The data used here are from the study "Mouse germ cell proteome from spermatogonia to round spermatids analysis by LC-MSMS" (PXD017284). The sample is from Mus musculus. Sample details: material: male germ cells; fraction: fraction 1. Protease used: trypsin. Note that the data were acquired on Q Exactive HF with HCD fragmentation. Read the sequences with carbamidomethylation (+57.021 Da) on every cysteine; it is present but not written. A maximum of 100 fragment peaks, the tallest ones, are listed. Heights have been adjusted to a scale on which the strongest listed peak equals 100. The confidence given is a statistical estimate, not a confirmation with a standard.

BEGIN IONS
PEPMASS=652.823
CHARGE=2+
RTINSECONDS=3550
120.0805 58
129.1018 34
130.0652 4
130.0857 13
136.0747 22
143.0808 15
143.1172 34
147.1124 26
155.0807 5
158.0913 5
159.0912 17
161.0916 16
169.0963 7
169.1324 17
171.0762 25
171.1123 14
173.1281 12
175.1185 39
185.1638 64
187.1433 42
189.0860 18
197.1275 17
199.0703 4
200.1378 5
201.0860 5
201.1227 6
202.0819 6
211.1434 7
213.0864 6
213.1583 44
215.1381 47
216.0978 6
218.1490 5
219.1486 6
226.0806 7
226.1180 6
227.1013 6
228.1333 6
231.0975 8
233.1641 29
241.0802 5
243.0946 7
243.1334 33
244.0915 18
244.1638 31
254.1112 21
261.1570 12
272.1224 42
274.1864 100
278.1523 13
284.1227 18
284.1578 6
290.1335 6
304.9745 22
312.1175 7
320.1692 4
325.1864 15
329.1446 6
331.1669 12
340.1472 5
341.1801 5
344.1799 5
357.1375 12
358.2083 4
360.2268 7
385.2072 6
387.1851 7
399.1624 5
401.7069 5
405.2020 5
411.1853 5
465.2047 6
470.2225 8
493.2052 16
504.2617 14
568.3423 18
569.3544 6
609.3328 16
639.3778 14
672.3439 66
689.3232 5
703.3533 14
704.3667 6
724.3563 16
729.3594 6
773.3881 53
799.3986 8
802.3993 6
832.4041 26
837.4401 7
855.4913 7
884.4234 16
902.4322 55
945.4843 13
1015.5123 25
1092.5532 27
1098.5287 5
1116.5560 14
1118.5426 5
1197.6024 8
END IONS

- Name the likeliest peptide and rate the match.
  TSTLETPWDVR
How sure: 0.99

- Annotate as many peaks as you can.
  158.0913 [y1-NH3] | 159.0912 [imm W] | 161.0916 [a2] | 171.0762 [b2-H2O] | 175.1185 [y1] | 189.0860 [b2] | 272.1224 [b3-H2O] | 274.1864 [y2] | 290.1335 [b3] | 344.1799 [internal TLE] | 385.2072 [b4-H2O] | 399.1624 [internal PWD] | 672.3439 [y5] | 773.3881 [y6] | 884.4234 [y7-H2O] | 902.4322 [y7] | 1015.5123 [y8] | 1116.5560 [y9]

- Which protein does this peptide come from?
  Serum response factor-binding protein 1 (Srfbp1, Q9CZ91), residues 329 to 339.

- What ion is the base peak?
  m/z: 274.1864 | Ion: y2 | Description: the last 2 residues (VR), charge 1+

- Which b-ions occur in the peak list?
  b2 and b3.

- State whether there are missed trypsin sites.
  No, none.